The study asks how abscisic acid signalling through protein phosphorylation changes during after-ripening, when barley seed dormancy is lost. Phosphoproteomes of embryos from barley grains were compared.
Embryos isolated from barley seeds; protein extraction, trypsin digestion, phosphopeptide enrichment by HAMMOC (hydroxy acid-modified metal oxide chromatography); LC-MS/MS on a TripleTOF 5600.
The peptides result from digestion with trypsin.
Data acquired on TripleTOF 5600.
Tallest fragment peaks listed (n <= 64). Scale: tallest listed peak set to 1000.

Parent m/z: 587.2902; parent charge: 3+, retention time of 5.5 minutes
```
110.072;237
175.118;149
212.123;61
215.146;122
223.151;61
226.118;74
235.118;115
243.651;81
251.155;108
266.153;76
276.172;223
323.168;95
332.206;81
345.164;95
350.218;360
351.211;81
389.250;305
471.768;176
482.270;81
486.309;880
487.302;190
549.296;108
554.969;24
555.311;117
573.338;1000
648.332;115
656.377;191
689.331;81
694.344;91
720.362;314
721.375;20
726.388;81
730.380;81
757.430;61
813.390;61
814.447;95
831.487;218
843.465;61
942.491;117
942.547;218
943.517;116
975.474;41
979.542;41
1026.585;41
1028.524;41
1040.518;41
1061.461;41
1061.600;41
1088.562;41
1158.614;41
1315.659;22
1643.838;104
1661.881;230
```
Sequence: VLHPQLS[Phospho]GQM[Oxidation]SPLTR (99%)
Chemical formula: C72H123N22O25PS
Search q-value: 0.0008
Observed mass: 1758.849 Da
Order taken from the database: V1-H3, P4-Q9, L13-T14
Annotated peaks: 573.34: y5; 486.31: y4; 350.22: b3; 720.36: y6; 389.25: y3; 110.07: imm(H); 471.77: b9-H3PO4++; 175.12: y1; 235.12: internal-HP; 814.45: b8-H3PO4; 243.65: y4++; 332.21: b3-H2O; 226.12: internal-PQ; 757.43: b7-H3PO4